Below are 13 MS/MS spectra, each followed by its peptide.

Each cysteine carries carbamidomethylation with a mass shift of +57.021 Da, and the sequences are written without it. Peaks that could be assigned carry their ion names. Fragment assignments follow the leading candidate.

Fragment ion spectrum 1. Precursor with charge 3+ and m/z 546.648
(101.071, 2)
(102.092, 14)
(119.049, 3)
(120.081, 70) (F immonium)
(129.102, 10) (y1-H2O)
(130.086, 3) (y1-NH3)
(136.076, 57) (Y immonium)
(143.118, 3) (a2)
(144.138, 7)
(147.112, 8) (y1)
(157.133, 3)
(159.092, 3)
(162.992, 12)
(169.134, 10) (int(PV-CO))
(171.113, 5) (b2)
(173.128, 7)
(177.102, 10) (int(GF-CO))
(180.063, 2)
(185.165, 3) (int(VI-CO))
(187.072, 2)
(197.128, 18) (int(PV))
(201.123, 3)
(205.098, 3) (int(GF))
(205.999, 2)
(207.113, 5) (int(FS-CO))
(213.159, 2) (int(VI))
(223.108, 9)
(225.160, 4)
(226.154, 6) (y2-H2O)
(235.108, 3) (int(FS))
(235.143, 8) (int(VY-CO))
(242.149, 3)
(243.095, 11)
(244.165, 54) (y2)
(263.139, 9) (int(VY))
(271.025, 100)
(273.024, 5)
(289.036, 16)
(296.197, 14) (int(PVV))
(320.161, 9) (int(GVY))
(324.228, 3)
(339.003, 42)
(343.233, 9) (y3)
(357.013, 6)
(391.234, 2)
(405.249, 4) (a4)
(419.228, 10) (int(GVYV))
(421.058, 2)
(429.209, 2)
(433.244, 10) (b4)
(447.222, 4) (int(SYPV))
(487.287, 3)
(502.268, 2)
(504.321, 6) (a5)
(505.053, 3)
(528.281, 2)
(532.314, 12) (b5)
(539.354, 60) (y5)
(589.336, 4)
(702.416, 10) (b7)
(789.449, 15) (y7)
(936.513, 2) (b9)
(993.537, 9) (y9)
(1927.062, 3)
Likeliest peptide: LGVYVIGFSYPVVPK, near certain
Elemental formula: C82H124N16O19
Neutral mass: 1636.922 Da
Order taken from the database: L1-G2, V3-Y4, P11-V12

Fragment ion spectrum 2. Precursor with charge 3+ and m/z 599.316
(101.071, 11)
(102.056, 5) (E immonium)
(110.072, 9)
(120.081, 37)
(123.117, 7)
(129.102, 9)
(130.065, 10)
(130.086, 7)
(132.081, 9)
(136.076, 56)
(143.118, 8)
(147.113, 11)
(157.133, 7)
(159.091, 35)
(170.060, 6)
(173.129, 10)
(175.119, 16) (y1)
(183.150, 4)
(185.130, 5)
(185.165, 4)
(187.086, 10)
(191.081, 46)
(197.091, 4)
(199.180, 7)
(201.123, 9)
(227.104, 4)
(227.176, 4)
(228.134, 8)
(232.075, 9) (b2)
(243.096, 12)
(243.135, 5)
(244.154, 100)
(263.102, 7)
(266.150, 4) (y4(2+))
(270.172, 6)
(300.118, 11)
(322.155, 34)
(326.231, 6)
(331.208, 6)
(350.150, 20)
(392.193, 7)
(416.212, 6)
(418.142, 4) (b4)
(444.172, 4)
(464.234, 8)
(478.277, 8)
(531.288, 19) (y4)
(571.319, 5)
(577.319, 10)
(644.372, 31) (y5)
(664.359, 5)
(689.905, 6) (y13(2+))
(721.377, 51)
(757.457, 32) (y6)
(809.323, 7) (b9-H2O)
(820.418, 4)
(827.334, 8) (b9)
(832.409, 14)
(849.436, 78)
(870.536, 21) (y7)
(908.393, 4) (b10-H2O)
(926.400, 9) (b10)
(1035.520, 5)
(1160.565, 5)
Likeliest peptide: ACADPPAGSVILLENLR, near certain
Elemental formula: C77H130N22O25S
Neutral mass: 1794.926 Da
Order taken from the database: A1-C2, A3-D4, P5-S9, E14-L16

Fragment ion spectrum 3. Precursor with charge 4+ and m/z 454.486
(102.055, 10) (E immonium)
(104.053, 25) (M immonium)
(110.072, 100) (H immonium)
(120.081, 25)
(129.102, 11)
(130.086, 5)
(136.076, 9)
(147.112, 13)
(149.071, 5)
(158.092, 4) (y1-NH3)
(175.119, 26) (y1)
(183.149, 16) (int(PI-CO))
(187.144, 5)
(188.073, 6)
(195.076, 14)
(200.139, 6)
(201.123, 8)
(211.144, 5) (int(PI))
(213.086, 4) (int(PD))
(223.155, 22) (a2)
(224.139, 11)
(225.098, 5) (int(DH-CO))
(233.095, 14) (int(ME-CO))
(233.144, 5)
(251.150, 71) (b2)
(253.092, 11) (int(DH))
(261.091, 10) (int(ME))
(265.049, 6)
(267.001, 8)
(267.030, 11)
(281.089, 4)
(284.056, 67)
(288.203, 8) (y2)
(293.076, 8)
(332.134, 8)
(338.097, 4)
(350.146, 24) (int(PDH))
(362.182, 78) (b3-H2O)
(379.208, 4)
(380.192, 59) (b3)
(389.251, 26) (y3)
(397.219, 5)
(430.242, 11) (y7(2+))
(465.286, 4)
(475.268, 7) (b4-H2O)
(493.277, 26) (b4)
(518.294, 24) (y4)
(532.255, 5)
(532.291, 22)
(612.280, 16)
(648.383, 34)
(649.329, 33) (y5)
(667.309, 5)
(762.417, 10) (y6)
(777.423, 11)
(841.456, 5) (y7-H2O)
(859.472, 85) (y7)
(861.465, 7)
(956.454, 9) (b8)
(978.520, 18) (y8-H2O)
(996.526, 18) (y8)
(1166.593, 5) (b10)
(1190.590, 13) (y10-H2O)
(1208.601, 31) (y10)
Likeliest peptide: HLEINPDHPIMETLR, near certain
Elemental formula: C79H127N23O24S
Neutral mass: 1813.915 Da
Order taken from the database: H1-L2, P6-D7

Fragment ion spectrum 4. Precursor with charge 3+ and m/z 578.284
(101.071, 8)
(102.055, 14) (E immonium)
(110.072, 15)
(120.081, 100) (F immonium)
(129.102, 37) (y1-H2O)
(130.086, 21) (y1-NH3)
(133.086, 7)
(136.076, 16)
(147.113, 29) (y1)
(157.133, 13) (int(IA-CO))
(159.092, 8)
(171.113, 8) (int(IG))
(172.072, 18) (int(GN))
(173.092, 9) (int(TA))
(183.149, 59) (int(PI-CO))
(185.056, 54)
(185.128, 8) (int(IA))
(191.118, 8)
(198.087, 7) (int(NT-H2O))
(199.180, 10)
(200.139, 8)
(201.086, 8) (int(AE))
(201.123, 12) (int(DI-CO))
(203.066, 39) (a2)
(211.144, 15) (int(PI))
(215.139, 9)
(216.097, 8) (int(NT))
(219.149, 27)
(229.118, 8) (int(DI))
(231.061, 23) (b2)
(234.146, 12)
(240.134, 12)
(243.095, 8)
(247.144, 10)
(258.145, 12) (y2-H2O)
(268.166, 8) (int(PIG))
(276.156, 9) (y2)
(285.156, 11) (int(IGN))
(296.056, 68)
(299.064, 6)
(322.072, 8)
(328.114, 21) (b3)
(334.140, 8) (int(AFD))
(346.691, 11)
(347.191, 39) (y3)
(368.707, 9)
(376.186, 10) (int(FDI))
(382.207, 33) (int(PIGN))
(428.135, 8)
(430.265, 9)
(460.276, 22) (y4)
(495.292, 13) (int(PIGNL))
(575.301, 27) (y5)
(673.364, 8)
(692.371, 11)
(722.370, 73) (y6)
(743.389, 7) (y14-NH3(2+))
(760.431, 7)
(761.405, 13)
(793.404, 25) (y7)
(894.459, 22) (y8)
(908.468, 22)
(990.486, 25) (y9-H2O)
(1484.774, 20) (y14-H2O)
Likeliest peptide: DDPIGNLNTAFDIAEK, very likely
Elemental formula: C75H117N19O28
Neutral mass: 1731.830 Da
Order taken from the database: I4-N8

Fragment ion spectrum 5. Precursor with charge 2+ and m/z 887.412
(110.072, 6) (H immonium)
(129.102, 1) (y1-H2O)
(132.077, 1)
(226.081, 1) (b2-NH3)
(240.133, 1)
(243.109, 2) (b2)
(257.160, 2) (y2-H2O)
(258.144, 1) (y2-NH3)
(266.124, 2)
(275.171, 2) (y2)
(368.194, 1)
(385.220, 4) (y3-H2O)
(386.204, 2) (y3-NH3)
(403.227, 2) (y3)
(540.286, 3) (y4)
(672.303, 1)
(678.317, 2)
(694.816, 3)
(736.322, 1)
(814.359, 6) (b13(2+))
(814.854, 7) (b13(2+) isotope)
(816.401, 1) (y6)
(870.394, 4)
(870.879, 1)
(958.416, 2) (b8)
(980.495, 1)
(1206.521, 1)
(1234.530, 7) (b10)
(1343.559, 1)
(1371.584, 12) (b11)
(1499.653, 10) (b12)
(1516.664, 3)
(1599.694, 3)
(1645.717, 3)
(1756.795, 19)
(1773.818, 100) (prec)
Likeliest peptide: NQTAEREEFEHQQK, very likely
Elemental formula: C73H112N24O28
Neutral mass: 1772.809 Da
Order taken from the database: N1-Q2, T3-E8, F9-E10

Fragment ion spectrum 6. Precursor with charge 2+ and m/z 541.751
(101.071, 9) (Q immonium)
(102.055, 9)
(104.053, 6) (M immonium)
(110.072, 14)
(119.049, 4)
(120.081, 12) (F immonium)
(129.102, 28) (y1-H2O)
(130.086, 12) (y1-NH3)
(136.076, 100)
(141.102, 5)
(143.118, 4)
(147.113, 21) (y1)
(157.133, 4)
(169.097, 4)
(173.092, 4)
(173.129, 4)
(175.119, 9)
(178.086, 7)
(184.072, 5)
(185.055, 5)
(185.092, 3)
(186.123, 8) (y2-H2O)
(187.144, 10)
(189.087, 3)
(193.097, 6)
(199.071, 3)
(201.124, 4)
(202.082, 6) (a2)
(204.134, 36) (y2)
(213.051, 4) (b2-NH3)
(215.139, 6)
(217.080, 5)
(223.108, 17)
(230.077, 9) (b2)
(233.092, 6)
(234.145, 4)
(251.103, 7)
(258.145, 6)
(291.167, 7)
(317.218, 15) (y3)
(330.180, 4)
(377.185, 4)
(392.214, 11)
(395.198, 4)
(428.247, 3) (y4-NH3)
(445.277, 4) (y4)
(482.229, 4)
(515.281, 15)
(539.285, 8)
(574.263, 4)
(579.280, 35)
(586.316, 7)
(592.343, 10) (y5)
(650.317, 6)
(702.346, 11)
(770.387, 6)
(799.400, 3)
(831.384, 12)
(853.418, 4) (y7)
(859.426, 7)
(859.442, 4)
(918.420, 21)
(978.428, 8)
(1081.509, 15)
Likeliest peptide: NDNM(+15.99)FQIGK, near certain
Elemental formula: C45H71N13O16S
Neutral mass: 1081.487 Da
Order taken from the database: N1-D2, N3-M4

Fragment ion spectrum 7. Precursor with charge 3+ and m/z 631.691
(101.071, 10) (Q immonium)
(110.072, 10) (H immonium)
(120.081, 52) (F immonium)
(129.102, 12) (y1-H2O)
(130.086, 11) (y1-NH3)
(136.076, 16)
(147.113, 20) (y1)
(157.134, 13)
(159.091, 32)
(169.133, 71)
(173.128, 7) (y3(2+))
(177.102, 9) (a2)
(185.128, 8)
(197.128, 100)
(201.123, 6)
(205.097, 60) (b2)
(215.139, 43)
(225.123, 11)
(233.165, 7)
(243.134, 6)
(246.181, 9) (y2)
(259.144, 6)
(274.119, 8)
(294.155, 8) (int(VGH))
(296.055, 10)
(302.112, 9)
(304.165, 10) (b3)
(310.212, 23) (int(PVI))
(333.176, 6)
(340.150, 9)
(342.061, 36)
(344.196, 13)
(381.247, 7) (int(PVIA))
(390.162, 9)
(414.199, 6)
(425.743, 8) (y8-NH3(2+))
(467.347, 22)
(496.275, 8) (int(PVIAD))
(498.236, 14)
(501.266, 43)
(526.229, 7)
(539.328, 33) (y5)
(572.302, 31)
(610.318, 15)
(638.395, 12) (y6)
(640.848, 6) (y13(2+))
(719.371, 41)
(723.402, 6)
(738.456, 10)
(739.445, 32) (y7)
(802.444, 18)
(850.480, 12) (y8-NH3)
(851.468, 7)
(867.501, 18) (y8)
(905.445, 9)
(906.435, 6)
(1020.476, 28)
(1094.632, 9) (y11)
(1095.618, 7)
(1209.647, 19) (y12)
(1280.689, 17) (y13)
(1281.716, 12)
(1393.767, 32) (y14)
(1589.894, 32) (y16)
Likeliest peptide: FGVPVIADGGIQTVGHVVK, near certain
Elemental formula: C87H141N23O24
Neutral mass: 1892.051 Da
Order taken from the database: F1-G2, P4-V5, G9-I11, G15-H16

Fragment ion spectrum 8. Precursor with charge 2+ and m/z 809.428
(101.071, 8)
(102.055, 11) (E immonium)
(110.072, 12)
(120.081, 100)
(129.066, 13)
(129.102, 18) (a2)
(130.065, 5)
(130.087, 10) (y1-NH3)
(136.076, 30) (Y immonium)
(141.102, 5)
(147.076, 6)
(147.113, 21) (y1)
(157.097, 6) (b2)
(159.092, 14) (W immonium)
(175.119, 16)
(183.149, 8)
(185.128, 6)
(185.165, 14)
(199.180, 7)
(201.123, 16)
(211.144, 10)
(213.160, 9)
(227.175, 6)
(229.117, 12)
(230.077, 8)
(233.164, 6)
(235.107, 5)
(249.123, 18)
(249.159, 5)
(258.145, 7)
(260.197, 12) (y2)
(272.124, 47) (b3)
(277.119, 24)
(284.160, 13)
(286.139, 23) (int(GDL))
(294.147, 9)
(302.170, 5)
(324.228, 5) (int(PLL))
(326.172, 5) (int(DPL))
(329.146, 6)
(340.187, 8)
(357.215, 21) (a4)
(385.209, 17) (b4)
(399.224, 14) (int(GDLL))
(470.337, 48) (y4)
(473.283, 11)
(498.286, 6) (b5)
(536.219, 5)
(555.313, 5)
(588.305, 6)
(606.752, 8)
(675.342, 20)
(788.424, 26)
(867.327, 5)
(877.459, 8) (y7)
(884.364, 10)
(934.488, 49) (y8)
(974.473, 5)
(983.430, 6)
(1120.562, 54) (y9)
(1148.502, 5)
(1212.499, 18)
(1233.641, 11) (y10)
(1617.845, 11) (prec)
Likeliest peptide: VGDLLWGYEDPLLK, near certain
Elemental formula: C77H116N16O22
Neutral mass: 1616.841 Da
Order taken from the database: V1-G2, Y8-D10, P11-L12

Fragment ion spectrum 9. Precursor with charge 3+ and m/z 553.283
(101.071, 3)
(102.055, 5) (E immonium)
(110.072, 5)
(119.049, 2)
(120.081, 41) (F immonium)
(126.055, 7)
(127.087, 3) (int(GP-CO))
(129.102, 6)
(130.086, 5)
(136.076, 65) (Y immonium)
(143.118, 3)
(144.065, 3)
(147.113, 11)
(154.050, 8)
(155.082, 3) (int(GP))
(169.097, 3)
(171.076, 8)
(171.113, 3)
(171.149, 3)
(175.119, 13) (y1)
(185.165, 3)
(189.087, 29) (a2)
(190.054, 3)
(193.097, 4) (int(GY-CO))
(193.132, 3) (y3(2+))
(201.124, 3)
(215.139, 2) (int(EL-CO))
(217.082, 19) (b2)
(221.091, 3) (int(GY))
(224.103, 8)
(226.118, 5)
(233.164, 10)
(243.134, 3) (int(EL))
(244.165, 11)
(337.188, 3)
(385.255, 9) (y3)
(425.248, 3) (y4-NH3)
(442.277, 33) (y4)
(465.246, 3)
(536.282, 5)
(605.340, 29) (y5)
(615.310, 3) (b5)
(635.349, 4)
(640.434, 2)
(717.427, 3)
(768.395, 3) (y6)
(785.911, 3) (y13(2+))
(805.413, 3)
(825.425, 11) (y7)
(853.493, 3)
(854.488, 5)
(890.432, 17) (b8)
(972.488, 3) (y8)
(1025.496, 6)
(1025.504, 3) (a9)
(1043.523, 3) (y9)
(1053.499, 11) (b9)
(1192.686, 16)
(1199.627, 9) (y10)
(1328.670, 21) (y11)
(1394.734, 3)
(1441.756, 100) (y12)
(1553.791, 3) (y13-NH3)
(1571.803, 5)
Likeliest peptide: SELERAFGYYGPLR, near certain
Elemental formula: C76H112N20O22
Neutral mass: 1656.827 Da
Order taken from the database: P12-L13

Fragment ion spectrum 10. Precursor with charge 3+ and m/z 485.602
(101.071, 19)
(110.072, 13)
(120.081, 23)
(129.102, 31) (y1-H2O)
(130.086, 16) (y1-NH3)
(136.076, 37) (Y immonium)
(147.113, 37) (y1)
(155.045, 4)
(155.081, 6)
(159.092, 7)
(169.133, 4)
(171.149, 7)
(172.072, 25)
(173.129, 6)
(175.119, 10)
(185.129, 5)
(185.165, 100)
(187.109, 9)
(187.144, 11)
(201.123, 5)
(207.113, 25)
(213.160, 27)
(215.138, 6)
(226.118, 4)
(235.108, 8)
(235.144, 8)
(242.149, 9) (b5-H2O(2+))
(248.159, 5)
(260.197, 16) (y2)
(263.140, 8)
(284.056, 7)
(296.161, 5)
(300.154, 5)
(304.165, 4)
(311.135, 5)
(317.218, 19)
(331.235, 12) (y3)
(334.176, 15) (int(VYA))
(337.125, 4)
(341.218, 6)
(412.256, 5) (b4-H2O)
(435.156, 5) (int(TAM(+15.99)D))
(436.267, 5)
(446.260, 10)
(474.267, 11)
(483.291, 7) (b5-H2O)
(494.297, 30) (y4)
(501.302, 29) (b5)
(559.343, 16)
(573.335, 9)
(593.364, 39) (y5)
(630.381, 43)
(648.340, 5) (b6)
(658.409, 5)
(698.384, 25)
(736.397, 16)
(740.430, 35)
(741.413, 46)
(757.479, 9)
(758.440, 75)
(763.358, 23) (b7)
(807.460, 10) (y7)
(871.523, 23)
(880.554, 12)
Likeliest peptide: KTVTAM(+15.99)DVVYALK, near certain
Elemental formula: C65H111N15O20S
Neutral mass: 1453.784 Da
Order taken from the database: K1-A5

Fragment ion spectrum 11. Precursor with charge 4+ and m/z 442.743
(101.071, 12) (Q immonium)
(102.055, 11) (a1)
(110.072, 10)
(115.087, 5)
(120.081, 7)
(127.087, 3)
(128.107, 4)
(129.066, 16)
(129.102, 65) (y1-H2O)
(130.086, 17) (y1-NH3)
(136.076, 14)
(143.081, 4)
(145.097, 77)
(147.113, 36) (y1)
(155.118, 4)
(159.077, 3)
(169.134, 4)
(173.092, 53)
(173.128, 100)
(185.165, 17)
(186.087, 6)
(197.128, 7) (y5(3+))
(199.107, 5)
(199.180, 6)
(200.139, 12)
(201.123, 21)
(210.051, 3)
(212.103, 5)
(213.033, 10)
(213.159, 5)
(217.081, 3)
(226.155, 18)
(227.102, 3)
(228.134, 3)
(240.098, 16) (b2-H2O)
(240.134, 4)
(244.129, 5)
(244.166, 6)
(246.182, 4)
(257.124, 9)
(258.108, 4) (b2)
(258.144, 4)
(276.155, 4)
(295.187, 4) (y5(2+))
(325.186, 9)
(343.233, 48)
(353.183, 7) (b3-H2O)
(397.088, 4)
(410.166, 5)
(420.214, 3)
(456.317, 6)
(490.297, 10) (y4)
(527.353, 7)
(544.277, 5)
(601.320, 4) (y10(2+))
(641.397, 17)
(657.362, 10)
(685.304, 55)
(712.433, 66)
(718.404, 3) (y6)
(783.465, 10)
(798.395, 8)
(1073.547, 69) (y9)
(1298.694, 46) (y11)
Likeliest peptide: EQIVPKPEEEVSQKK, near certain
Elemental formula: C77H130N20O27
Neutral mass: 1766.943 Da
Order taken from the database: E1-Q2, I3-V4, P7-E9, S12-K14

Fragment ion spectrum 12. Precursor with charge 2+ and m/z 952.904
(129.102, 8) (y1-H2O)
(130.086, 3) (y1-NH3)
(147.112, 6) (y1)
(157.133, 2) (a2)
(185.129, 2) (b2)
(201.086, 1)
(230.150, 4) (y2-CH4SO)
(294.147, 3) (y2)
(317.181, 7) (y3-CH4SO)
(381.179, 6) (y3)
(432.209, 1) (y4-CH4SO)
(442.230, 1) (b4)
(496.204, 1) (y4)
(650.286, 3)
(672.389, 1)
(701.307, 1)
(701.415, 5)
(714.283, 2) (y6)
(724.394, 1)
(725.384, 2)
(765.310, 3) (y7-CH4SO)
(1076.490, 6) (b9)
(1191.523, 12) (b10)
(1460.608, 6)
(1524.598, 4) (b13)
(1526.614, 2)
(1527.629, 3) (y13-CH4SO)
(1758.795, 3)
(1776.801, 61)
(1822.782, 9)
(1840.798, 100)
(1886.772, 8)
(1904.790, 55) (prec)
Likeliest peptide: LAEQAERYDDM(+15.99)ADSM(+15.99)K, very likely
Elemental formula: C76H121N21O32S2
Neutral mass: 1903.793 Da
Order taken from the database: L1-A2, E3-Q4, A5-D9, M11-A12

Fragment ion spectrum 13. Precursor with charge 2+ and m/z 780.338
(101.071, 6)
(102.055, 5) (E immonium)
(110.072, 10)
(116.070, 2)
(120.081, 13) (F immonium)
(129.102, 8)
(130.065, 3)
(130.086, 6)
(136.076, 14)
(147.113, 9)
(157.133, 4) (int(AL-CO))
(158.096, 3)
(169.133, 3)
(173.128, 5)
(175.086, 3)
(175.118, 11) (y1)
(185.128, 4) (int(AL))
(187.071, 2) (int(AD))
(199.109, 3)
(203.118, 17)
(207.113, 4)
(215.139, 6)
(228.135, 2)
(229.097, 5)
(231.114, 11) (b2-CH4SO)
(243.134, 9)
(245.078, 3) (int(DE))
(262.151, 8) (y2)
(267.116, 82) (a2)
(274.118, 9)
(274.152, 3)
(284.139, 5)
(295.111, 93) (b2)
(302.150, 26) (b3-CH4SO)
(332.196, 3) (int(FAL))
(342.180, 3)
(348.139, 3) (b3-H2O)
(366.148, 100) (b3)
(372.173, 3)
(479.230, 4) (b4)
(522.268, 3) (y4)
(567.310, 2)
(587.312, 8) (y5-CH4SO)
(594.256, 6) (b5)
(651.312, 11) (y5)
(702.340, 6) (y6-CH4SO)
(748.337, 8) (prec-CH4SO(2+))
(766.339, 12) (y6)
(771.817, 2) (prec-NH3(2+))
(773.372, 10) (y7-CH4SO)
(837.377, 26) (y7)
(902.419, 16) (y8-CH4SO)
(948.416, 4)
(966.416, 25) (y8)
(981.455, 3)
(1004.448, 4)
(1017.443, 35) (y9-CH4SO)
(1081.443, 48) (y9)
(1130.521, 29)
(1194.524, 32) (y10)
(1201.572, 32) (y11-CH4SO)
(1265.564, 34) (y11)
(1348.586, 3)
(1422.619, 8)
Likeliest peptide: M(+15.99)FALDEADEM(+15.99)LSR, near certain
Elemental formula: C64H102N16O25S2
Neutral mass: 1558.661 Da
Order taken from the database: M1-F2, M10-L11

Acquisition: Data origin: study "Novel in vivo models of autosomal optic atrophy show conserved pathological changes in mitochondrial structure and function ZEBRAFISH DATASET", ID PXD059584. Taxon: Danio rerio. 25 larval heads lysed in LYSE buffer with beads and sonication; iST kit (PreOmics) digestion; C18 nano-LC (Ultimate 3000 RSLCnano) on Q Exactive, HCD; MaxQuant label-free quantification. Protease for the digest: trypsin. The data come from Q Exactive. Fragments with a clear isotope pattern were recalculated as singly charged ions.